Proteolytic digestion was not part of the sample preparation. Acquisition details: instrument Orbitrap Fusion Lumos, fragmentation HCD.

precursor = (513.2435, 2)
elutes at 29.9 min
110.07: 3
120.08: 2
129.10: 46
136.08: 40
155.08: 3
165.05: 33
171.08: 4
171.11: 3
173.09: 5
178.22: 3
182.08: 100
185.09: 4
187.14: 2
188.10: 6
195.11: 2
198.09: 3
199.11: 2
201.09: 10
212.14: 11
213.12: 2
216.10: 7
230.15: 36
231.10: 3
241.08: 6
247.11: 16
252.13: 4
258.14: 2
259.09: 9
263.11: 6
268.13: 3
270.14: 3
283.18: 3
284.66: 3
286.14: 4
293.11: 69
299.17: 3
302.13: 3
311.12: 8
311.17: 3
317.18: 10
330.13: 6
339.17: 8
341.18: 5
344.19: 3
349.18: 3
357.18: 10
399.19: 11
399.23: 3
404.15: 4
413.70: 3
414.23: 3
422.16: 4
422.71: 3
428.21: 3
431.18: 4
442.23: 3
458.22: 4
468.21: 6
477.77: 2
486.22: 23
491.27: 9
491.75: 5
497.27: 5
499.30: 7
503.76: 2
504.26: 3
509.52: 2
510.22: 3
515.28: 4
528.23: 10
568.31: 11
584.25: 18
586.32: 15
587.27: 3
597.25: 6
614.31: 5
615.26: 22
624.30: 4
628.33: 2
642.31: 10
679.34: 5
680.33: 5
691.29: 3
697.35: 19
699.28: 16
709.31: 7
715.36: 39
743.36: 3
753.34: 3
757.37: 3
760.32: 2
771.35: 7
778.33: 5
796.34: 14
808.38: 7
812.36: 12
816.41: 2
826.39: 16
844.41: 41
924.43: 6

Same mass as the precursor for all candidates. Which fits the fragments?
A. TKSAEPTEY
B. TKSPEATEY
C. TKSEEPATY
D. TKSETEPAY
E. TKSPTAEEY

TKSPTAEEY, choice E.

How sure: secure
Fragment matches: y1 182.08, y2-H2O 293.11, b8 844.41, immonium Y 136.08, b7 715.36, b2 230.15, b7-H2O 697.35, b8-H2O 826.39, b6 586.32, y7 796.34, b6-H2O 568.31, b2-H2O 212.14, int(PTAE) 399.19, int(AE) 201.09, b3 317.18, int(PTAEE) 528.23, int(SPTA) 357.18, int(EE) 259.09, y2 311.12, y6 709.31, int(EE-H2O) 241.08, int(AEE) 330.13, y8 924.43, y7-H2O 778.33, int(TA) 173.09, b5-H2O 497.27, int(SP) 185.09, int(SPT) 286.14, int(PTA-H2O) 252.13, y3-H2O 422.16, b5 515.28, int(TAEE) 431.18, b8(2+) 422.71, int(TA-H2O) 155.08, int(EE-CO) 231.10, int(SPT-H2O) 268.13, int(TAE) 302.13, b4 414.23, b8-H2O(2+) 413.70, int(PTA) 270.14, b3-H2O 299.17, b6-H2O(2+) 284.66, y6-H2O 691.29, b7-H2O(2+) 349.18, b2-NH3 213.12, a8 816.41, b4-NH3(2+) 199.11, b5(2+) 258.14